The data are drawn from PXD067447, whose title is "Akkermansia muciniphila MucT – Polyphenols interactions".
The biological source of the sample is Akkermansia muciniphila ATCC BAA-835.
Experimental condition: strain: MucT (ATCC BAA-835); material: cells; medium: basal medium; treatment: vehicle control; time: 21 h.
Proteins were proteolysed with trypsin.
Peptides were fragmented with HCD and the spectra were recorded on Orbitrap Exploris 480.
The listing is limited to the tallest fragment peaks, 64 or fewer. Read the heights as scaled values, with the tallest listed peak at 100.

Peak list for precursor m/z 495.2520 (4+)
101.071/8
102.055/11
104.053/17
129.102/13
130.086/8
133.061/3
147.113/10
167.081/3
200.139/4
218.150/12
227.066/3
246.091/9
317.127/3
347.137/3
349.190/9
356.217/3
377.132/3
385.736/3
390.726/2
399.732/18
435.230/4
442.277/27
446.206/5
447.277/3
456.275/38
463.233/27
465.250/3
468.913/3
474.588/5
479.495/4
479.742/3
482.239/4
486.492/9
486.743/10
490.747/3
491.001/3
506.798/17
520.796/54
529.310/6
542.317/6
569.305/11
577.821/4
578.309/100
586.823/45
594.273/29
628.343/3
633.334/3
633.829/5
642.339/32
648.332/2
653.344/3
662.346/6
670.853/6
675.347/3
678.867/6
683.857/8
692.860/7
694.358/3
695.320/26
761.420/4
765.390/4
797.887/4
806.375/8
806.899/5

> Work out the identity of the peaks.
147.113  y1 +K
218.150  y2 +A
349.190  y3 +M
463.233  y4 +N
594.273  y5 +M
695.320  y6 +T
356.217  b6^2
399.732  b7^2 +S
456.275  b8^2 +L
520.796  b9^2 +E
578.309  b10^2 +D
642.339  b11^2 +Q
692.860  b12^2 +T
129.102  y1-H2O
130.086  y1-NH3
200.139  y2-H2O
446.206  y4-NH3
390.726  b7-H2O^2
569.305  b10-H2O^2
633.334  b11-H2O^2
633.829  b11-NH3^2
683.857  b12-H2O^2
490.747  precursor-H2O^4
246.091  internal MN
317.127  internal NMA
347.137  internal TMN
377.132  internal MNM
101.071  imm(Q)
102.055  imm(E)
104.053  imm(M)
491.001  precursor-H2O^4 13C

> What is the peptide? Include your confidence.
RLGVRESLEDQTMNMAK
Estimated probability: 0.99

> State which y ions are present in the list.
y1, y2, y3, y4, y5 and y6.